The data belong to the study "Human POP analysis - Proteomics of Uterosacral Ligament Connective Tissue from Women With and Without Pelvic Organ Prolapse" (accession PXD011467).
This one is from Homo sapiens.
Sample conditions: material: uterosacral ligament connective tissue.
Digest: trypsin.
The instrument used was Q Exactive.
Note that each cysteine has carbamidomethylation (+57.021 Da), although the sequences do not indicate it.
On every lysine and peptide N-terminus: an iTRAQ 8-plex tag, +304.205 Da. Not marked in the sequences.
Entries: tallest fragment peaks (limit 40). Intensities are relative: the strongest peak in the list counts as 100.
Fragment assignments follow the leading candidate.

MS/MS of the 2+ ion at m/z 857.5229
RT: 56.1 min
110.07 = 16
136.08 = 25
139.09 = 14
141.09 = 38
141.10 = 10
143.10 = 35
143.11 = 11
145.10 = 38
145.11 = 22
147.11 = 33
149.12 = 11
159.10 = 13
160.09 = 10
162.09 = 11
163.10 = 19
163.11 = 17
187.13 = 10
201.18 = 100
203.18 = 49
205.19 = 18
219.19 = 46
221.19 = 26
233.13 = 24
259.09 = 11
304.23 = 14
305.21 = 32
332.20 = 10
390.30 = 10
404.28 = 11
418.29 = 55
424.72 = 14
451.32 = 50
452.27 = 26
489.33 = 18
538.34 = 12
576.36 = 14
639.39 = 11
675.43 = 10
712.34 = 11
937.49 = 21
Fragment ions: [(451.32, "y(1)"), (538.34, "y(2)"), (639.39, "y(3)"), (418.29, "b(1)"), (489.33, "b(2)"), (576.36, "b(3)"), (675.43, "b(4)"), (390.30, "a(1)"), (305.21, "whole tag")]
Top candidate: LASVSTVLTSK
Chance of being right: 90%
Other possibilities: nothing close
Molecular formula: C62[13C]14H136N18[15N]2O23 | Mass error: -10.8 ppm | Intensity explained: 23% | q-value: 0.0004 | From protein: Hemoglobin subunit alpha (HBA1, P69905) | Location: 130-140 | Measured neutral mass: 1713.031 Da | Termini: one end was not made by the enzyme